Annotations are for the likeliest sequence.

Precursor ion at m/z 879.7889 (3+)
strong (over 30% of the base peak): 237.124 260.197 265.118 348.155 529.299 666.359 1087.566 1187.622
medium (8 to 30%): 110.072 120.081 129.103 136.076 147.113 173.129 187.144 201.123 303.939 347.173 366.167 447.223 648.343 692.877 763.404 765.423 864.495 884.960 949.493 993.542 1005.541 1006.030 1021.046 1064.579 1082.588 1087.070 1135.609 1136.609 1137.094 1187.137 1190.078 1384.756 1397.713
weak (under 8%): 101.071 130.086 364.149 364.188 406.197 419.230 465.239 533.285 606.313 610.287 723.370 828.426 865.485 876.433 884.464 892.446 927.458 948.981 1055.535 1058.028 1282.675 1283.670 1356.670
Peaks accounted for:
y1+ +K 147.113
y2+ +L 260.197
y5+ +PGD 529.299
y6+ +H 666.359
y7+ +V 765.423
y8+ +V 864.495
y9+ +E 993.542
y10+ +A 1064.579
y11+ +A 1135.609
y12+ +F 1282.675
y13+ +D 1397.713
y14++ +K 763.404
y16++ +LE 884.464
y17++ +E 948.981
y18++ +L 1005.541
y19++ +Y 1087.070
y20++ +V 1136.609
y21++ +T 1187.137
b2+ +TY 265.118
b3+ +T 366.167
b4+ +V 465.239
y1-H2O+ 129.103
y1-NH3+ 130.086
y6-H2O+ 648.343
b3-H2O+ 348.155
b4-H2O+ 447.223
b5-H2O+ 610.287
b6-H2O+ 723.370
a2+ 237.124
internal TV-CO 173.129
internal TV 201.123
internal YTV 364.188
internal YLE 406.197
imm. H 110.072
imm. F 120.081
imm. Y 136.076
y16++ isotope 884.960
y19++ isotope 1087.566
y12+ isotope 1283.670
Proposed sequence: TYTVYLELEKDFAAEVVHPGDLK
Estimated confidence: 99%
Alternatives: -
Theoretical neutral mass: 2636.3374 Da
Mass error: +2.8 ppm
Cleavages seen: 18 of 22
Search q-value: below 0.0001
Source protein: Tyrosine--tRNA ligase, cytoplasmic (Yars1, Q91WQ3)
Organism: Mus musculus
Precursor neutral mass: 2636.345 Da
Order not fixed by the main ion series: T1-Y2, L8-E9, P19-D21

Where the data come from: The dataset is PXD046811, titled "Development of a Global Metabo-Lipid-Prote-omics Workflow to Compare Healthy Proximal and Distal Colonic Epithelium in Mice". The sample was obtained from Mus musculus. The sample: genotype: wild type; health: healthy. The protein sample was treated with trypsin for digestion. For these measurements the instrument was Q Exactive HF-X and fragmentation was done by HCD.